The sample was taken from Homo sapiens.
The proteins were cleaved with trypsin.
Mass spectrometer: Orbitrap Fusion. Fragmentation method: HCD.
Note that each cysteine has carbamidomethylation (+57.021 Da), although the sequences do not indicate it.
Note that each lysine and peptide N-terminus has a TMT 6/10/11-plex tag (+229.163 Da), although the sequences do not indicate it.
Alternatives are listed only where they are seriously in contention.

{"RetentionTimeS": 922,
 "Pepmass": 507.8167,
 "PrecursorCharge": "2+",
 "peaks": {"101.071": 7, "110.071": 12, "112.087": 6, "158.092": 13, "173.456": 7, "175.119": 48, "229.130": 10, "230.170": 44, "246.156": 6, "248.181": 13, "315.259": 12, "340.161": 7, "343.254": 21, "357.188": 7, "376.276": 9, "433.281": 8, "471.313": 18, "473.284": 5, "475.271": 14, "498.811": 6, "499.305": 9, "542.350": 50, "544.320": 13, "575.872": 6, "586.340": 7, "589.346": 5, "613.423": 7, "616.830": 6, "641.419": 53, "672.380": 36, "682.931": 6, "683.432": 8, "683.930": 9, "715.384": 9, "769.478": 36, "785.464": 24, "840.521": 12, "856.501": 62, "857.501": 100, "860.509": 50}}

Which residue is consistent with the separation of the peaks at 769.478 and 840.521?
The separation is 71.043, consistent with alanine (A) at residue mass 71.037.

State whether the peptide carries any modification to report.
No reportable modification.

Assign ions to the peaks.
175.119 is y1, 246.156 is y2, 473.284 is y4, 544.320 is y5, 672.380 is y6, 343.254 is b1, 471.313 is b2, 542.350 is b3, 641.419 is b4, 769.478 is b5, 840.521 is b6, 158.092 is y1-17, 229.130 is y2-17, 357.188 is y3-17, 315.259 is a1, 613.423 is a4, 498.811 is p-18^2, 499.305 is p-17^2, 101.071 is imm. Q, 112.087 is imm. R-17, 230.170 is tag ion

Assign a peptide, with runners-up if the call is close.
LQAVQAR, 0.99

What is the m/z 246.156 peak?
The peak at m/z 246.156 belongs to y2, i.e. the last 2 residues (AR), charge 1+.

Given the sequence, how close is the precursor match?
m/z (calc) = 507.8165; error = +0.4 ppm.